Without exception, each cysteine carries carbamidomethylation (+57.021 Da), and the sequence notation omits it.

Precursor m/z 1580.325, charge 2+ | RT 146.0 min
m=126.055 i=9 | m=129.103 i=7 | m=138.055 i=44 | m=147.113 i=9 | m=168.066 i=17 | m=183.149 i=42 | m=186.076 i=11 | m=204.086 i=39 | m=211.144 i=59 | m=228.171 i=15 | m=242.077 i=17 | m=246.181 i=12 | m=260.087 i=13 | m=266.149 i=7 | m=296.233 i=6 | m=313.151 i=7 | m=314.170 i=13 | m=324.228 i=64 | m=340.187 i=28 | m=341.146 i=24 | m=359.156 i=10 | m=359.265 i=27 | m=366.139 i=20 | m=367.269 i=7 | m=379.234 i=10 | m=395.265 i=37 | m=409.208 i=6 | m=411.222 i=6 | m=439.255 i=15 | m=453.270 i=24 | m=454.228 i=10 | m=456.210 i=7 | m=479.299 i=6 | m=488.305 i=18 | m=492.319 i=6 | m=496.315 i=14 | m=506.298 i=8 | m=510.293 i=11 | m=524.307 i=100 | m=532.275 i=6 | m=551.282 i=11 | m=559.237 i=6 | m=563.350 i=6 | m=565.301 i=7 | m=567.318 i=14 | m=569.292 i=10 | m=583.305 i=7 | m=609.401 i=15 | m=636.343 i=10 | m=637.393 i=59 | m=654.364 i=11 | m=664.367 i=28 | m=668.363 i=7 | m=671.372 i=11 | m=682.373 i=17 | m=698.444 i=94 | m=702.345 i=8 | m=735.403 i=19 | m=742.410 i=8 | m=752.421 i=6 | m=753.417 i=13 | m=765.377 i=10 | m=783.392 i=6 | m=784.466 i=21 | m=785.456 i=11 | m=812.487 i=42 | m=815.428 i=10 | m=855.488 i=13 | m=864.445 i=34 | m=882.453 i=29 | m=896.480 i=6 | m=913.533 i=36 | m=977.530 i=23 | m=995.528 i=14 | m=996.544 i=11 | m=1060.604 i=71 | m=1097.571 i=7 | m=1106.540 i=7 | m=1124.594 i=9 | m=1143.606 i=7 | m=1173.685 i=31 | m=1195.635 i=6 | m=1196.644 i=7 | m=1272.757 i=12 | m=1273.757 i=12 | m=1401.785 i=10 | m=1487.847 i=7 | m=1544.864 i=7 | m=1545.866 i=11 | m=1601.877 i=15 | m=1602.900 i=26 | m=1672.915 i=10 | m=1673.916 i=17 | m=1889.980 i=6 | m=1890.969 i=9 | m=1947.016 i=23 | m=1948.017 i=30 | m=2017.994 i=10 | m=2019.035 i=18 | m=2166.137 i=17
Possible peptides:
* DGSVPLLAEIFAGGCAGGSQVIFTNPLEIVK - 99%
Modifications: only the fixed ones
Bond coverage: 23 of 30
Source protein: Electrogenic aspartate/glutamate antiporter SLC25A13, mitochondrial (Slc25a13, Q9QXX4)
Residues: 424-454
Organism: Mus musculus
Measured neutral mass: 3158.635 Da
Marked peaks: y1-H2O = 129.103, y1 = 147.113, y2-H2O = 228.171, b3-H2O = 242.077, y2 = 246.181, b3 = 260.087, TNP internal = 313.151, LAE internal = 314.170, PLL internal = 324.228, PLE internal = 340.187, b4-H2O = 341.146, b4 = 359.156, y3 = 359.265, PLLA internal = 395.265, PLEI internal = 453.270, NPLE internal = 454.228, b5 = 456.210, y4 = 488.305, PLLAE internal = 524.307, b6-H2O = 551.282, b6 = 569.292, PLLAEI internal = 637.393, b7-H2O = 664.367, b7 = 682.373, y6 = 698.444, b8-H2O = 735.403, b8 = 753.417, y7 = 812.487, b9-H2O = 864.445, b9 = 882.453, y8 = 913.533, b10-H2O = 977.530, y9 = 1060.604, b11-H2O = 1124.594, y10 = 1173.685, b12-H2O = 1195.635, b12-H2O M+1 = 1196.644, y11 = 1272.757, y11 M+1 = 1273.757, y13 = 1487.847, y14 = 1544.864, y14 M+1 = 1545.866, y15 = 1601.877, y16 = 1672.915, y16 M+1 = 1673.916, y18 = 1889.980, y18 M+1 = 1890.969, y19 = 1947.016, y19 M+1 = 1948.017

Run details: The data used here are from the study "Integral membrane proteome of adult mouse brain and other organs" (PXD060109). This one is from Mus musculus. Recorded for this sample: genotype: wild type; material: kidney; extract: integral membrane fraction (carbonate-extracted); time: adult. The proteins had been digested by trypsin.